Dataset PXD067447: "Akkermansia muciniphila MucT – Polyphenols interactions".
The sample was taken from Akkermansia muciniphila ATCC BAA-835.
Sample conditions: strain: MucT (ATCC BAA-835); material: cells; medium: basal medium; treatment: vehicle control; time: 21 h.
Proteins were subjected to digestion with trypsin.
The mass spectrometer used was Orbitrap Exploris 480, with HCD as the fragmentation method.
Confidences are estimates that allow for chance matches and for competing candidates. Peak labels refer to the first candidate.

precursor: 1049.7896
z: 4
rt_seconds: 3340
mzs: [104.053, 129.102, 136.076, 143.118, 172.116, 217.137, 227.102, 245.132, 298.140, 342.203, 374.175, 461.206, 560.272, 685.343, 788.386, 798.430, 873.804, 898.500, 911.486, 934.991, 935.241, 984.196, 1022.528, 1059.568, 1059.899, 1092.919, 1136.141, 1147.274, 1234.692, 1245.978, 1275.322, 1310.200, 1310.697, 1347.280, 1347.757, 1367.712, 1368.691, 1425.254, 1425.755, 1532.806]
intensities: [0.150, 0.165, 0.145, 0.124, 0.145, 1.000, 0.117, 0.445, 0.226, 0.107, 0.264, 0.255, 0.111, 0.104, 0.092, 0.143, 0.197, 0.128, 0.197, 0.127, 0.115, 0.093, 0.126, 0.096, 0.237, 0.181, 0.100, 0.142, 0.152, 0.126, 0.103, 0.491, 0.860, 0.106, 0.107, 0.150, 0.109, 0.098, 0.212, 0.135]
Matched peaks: y11 at 1310.697, y12 +G at 1367.712, y16++ at 911.486, y23++ at 1310.200, y23+++ at 873.804, y25++ +MV at 1425.254, y28+++ +LDV at 1059.568, y33+++ at 1245.978, b2 +MI at 245.132, b3 +E at 374.175, b4 +S at 461.206, a2 at 217.137, internal PE at 227.102, internal PEA at 298.140, internal PEAYV at 560.272, internal PHDVHV at 685.343, imm(M) at 104.053, imm(Y) at 136.076, y28+++ iso1 at 1059.899, y25++ iso1 at 1425.755
Hits:
1. MIESPEAYVLDVMVPHDVHVLPMILGGMSYKDVILER - good
Molecular formula: C189H303N45O54S4; Source protein: Acetolactate synthase (Amuc_1650, B2UM25); Position in protein: 560-596; Precursor neutral mass: 4195.129 Da